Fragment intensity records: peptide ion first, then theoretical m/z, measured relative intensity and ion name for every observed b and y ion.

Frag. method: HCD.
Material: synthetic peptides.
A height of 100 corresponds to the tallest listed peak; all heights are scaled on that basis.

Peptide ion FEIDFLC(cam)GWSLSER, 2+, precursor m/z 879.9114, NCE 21
175.12 6 y1
277.12 52 b2
304.16 5 y2
390.20 27 b3
391.19 40 y3
504.28 22 y4
505.23 22 b4
591.31 53 y5
627.80 5 y10++
652.30 35 b5
741.86 50 y12++
765.38 36 b6
777.39 16 y6
834.41 68 y7
925.41 26 b7
994.44 100 y8
1107.53 41 y9
1168.51 19 b9
1254.59 19 y10
1368.63 7 b11
1369.62 34 y11
1482.70 8 y12

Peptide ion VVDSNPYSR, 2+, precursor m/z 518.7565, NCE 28
175.12 2 y1
199.14 33 b2
262.15 2 y2
314.17 9 b3
401.20 2 b4
425.21 2 y3
469.22 3 y8++
515.25 2 b5
522.27 39 y4
636.31 9 y5
723.34 20 y6
838.37 100 y7
937.44 12 y8

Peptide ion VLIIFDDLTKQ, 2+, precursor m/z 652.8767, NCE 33
147.08 12 y1
213.16 100 b2
275.17 25 y2
326.24 39 b3
376.22 16 y3
439.33 3 b4
489.30 6 y4
719.36 17 y6
866.43 55 y7
979.51 42 y8
1092.59 31 y9
1205.68 4 y10

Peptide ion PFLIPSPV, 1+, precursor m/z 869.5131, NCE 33
215.14 68 y2
245.13 69 b2
302.17 8 y3
358.21 100 b3
399.22 19 y4
471.30 8 b4
512.31 3 y5
568.35 2 b5

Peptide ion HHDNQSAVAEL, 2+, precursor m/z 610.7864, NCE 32
132.10 14 y1
261.14 8 y2
275.13 14 b2
316.63 7 b5++
332.18 9 y3
360.15 24 b6++
390.15 7 b3
395.66 70 b7++
445.20 43 b8++
480.72 19 b9++
504.19 6 b4
632.25 13 b5
719.29 14 b6
790.32 100 b7
889.39 70 b8
960.43 47 b9
1089.47 15 b10

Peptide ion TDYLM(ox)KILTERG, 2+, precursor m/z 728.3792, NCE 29
217.08 23 b2
232.14 15 y2
361.18 8 y3
380.15 77 b3
462.23 46 y4
482.27 31 y8++
493.23 23 b4
538.81 23 y9++
575.31 77 y5
620.34 100 y10++
640.26 15 b5
677.86 15 y11++
688.40 85 y6
690.86 15 b11++
816.49 85 y7
881.44 8 b7
963.53 46 y8
1076.61 15 y9

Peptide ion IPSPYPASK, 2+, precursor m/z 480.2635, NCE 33
147.11 6 y1
211.14 10 b2
234.14 12 y2
298.18 5 b3
305.18 3 y3
331.68 30 y6++
375.20 7 y7++
402.23 100 y4
423.72 38 y8++
558.29 2 b5
565.30 18 y5
662.35 99 y6
749.38 53 y7
846.44 27 y8